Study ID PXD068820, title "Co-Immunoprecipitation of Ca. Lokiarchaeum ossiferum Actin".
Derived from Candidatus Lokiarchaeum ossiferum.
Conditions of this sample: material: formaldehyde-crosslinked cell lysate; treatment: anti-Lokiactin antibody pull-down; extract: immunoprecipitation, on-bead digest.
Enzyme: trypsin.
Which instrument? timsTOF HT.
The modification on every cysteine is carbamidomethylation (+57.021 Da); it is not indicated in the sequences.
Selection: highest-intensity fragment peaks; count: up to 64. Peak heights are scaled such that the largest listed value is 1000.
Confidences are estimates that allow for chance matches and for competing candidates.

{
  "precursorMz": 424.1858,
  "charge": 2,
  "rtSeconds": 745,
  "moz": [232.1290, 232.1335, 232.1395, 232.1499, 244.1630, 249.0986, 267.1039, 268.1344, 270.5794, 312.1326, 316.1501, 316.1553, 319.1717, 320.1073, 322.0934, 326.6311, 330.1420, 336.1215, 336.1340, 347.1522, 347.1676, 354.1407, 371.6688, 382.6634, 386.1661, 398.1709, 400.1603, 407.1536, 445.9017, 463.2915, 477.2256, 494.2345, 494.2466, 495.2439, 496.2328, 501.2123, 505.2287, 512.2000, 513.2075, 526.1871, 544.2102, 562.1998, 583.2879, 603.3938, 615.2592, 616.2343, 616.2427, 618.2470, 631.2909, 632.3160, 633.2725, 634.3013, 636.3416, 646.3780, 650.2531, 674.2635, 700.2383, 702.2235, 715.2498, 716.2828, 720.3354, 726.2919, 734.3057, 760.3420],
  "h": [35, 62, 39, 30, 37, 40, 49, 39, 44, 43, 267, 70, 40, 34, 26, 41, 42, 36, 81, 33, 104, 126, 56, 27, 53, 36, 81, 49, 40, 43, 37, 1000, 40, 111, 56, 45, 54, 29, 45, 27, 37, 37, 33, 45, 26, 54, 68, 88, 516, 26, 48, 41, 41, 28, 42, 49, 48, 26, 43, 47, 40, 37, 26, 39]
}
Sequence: SEHFDGR (99%)
Modifications: none
Elemental formula: C35H50N12O13
Theoretical neutral mass: 846.3620 Da
Precursor mass error: -5.9 ppm
Matched intensity: 53%
Bond coverage: 5 of 6
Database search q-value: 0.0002
Residues whose order the peaks leave open: G6-R7
Assignments: 232.1395 (y2), 347.1676 (y3), 494.2345 (y4), 631.2909 (y5), 316.1501 (y5^2), 760.3420 (y6), 354.1407 (b3), 501.2123 (b4), 616.2343 (b5), 330.1420 (y3-NH3), 371.6688 (y6-H2O^2), 336.1340 (b3-H2O), 400.1603 (internal HFD)